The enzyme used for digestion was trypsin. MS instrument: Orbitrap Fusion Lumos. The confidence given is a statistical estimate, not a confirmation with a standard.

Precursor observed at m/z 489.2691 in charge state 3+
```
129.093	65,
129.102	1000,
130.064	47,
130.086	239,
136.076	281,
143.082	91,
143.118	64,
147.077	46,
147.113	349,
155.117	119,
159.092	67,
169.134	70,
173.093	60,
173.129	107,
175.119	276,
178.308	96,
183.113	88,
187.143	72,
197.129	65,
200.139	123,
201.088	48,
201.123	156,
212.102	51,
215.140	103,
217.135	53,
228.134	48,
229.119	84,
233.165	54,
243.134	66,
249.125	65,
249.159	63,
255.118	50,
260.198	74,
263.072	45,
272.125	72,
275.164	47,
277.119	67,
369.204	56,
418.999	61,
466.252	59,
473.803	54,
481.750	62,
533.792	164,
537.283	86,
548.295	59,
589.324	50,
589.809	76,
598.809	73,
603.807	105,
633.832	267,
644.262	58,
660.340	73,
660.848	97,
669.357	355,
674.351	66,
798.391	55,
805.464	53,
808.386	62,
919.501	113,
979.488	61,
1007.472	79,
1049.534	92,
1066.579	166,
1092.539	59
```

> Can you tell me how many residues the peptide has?
It contains 12 residues.

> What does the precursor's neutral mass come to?
1464.785 Da, where the mass equals 3 times (m/z − 1.00728).

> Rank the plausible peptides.
#1 KAAEFNFRNQLK (confidence 99%)

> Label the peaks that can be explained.
y1: 147.113
y2: 260.198
y6: 805.464
y7: 919.501
y8: 1066.579
y8²⁺: 533.792
y10²⁺: 633.832
y11²⁺: 669.357
b2: 200.139
b7: 808.386
b10²⁺: 603.807
b11²⁺: 660.340
y1-H2O: 129.102
y1-NH3: 130.086
y8-NH3: 1049.534
y9-NH3²⁺: 589.809
y11-NH3²⁺: 660.848
b2-NH3: 183.113
int(AAE): 272.125

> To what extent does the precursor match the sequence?
The error is +1.2 ppm, given a calculated m/z of 489.2685.